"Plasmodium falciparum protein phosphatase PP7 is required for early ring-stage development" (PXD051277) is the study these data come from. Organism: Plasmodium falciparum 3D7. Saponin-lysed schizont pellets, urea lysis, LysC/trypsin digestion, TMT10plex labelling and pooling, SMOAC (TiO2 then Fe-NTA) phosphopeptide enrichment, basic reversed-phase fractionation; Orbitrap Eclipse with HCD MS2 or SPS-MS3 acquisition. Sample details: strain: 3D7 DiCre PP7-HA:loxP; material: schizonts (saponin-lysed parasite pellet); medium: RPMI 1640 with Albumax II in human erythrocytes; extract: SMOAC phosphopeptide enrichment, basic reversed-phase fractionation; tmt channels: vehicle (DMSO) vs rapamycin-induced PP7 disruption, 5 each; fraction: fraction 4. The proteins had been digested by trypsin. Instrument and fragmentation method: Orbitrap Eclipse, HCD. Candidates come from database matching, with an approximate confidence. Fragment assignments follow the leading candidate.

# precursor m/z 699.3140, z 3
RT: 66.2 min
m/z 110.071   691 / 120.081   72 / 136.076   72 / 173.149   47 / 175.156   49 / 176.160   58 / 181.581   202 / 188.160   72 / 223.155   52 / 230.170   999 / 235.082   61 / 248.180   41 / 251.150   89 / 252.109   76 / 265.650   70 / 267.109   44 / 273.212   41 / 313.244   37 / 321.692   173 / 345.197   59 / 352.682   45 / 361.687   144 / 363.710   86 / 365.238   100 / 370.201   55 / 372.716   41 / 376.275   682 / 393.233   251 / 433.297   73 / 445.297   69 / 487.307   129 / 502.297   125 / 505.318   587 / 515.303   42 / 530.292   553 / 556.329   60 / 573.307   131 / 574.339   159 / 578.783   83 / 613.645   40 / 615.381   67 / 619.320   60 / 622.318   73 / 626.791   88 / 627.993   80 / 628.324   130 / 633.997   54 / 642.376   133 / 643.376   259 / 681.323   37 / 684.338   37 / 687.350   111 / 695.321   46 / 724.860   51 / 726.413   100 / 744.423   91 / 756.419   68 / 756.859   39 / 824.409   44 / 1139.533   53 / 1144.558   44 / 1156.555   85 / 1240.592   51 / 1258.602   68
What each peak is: immonium H at 110.07 | immonium F at 120.08 | immonium Y at 136.08 | internal HL-CO at 223.16 | whole tag at 230.17 | internal HL at 251.15 | internal NH at 252.11 | b2++ at 265.65 | internal HE at 267.11 | y3++ at 321.69 | b4-H2O++ at 363.71 | a1+ at 365.24 | y4-NH3++ at 370.20 | b4++ at 372.72 | y1+ at 376.28 | b1+ at 393.23 | y2-H2O+ at 487.31 | a2+ at 502.30 | y2+ at 505.32 | b2+ at 530.29 | a3+ at 615.38 | y3+ at 642.38 | b3+ at 643.38 | b4-H2O+ at 726.41 | b4+ at 744.42 | y4+ at 756.42
Proposed sequence: [+229.1629]-YHLTS[+79.9663]S[+79.9663]FDNHEK[+229.1629]
Est. probability: 0.85
Alternative assignments: [+229.1629]-YHLT[+79.9663]S[+79.9663]SFDNHEK[+229.1629] - 0.05; [+229.1629]-YHLT[+79.9663]SS[+79.9663]FDNHEK[+229.1629] - 0.05
Positional isomers that this scan does not fully resolve.
Formula: C81[13C]8H134N20[15N]2O32P2; Calculated monoisotopic mass: 2094.9219 Da; Error: -0.8 ppm; From protein: Peptidyl-prolyl cis-trans isomerase (PF3D7_0803000, Q8IAN0); Residues: 407-418; Species: Plasmodium falciparum; Precursor neutral mass: 2094.920 Da; Residues the ladder does not order: S5-D8